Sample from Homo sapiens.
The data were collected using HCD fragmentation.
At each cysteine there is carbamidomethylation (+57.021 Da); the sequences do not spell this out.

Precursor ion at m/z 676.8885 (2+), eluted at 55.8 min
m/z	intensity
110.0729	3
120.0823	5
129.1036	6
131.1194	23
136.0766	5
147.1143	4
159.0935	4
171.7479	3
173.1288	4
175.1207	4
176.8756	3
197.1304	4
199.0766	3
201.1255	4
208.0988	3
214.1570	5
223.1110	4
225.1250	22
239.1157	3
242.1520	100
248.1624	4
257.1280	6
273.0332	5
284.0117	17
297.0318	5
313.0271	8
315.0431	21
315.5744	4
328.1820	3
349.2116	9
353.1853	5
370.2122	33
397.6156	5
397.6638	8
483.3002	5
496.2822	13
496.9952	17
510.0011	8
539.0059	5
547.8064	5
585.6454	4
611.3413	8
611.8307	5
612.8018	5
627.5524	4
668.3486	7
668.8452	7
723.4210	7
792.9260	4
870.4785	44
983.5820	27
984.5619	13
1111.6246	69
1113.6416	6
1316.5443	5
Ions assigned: y1+ = 147.1143, y2+ = 248.1624, y3+ = 349.2116, y4+ = 496.2822, y7+ = 870.4785, y9+ = 1111.6246, b2+ = 242.1520, b3+ = 370.2122, b4+ = 483.3002, y1-H2O+ = 129.1036, y9-NH3++ = 547.8064, y10-H2O++ = 611.3413, y10-NH3++ = 611.8307, b2-NH3+ = 225.1250, b3-NH3+ = 353.1853, a2+ = 214.1570, int(QQ) = 257.1280, F immonium = 120.0823
Putative peptide: IQQIFNLFTTK
Confidence: 0.99
Other candidates: -
Mods: none | Molecular formula: C64H101N15O17 | Error: +9.2 ppm | Bonds covered: 7 of 10 | Protein match: Interferon alpha-1/13 (IFNA1, P01562) | Protein positions: 84-94 | Organism: Homo sapiens | Observed mass: 1351.762 Da | Order not shown by the fragments: I1-Q2, F5-L7